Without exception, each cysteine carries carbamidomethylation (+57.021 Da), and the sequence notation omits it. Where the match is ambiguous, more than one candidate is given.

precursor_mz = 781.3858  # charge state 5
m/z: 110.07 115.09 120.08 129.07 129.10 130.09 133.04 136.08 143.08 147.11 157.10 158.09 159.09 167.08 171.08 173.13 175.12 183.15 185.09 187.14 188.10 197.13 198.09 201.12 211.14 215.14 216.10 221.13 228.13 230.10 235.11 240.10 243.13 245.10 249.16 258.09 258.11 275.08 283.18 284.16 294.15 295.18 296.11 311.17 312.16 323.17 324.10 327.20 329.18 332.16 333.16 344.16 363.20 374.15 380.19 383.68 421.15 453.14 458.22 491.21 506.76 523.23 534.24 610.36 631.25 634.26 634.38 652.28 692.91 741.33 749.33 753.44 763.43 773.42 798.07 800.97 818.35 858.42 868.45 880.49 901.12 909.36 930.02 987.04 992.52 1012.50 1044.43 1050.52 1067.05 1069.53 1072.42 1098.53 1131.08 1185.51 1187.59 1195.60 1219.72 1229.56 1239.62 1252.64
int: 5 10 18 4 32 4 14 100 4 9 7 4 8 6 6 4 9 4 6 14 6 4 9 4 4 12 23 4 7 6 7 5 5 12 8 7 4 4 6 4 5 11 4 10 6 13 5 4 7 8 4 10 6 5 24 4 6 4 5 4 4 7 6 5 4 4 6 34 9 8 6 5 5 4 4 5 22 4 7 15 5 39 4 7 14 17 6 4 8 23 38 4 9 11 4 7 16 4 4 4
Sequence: KAYCEPCYINTLEQCNVCSKPIMERILRATGK (confidence 0.90)
Formula: C165H272N48O51S5 | Monoisotopic mass: 3901.8770 Da | Intensity explained: 44% | From protein: Lipoma-preferred partner (LPP, Q93052) | Order taken from the database: K1-Y3, N10-L12, C18-K20, P21-G31
Peak annotations:
147.11 y1
692.91 y12++
880.49 y15++
930.02 y16++
987.04 y17++
1067.05 y18++
1131.08 y19++
1195.60 y20++
363.20 b3
523.23 b4
652.28 b5
749.33 b6
909.36 b7
1072.42 b8
1185.51 b9
129.10 y1-H2O
130.09 y1-NH3
634.26 b5-H2O
1044.43 a8
311.17 int INT-H2O
329.18 int INT
374.15 int CNV
421.15 int PCY
453.14 int YCE
458.22 int NTLE
534.24 int PCYI
133.04 imm. C(cam)
136.08 imm. Y

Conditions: Taxonomy: Homo sapiens. Recorded for this sample: clinical group: histologically normal; time: adult; material: rectum; extract: basic reversed-phase peptide fractionation; method: basic reversed-phase fractionation, LTQ Orbitrap Elite; fraction: 02. The protein sample was treated with trypsin for digestion. Fragmented using HCD.